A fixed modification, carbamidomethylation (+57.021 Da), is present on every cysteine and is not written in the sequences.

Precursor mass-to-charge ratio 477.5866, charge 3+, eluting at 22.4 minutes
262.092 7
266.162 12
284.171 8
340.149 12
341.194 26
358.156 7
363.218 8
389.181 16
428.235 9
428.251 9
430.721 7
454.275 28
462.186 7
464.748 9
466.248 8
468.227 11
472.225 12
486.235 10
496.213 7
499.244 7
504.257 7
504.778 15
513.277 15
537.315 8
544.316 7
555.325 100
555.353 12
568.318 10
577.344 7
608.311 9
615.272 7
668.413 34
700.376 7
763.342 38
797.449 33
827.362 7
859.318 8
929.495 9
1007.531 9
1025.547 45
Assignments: 284.171: y(2) +HK, 341.194: y(3) +G, 454.275: y(4) +L, 555.325: y(5) +T, 668.413: y(6) +I, 797.449: y(7) +E, 464.748: y(8) 2+ +M, 1025.547: y(9) +P, 513.277: y(9) 2+, 763.342: b(6), 266.162: y(2)-H2O, 537.315: y(5)-H2O, 1007.531: y(9)-H2O, 568.318: y(10)-H2O 2+, 389.181: b(3)-NH3, 486.235: b(4)-NH3
Likeliest peptide: YNKPMEITLGHK
Posterior probability: 0.99
Could also be: -
PTMs: none | Formula: C64H103N17O18S | Error: -0.6 ppm | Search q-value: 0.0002

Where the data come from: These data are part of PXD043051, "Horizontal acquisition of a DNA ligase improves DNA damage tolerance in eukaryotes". The sample was sourced from Adineta vaga. The sample: material: whole animal soluble protein extract. The proteins underwent trypsin digestion. Instrument used: timsTOF Pro.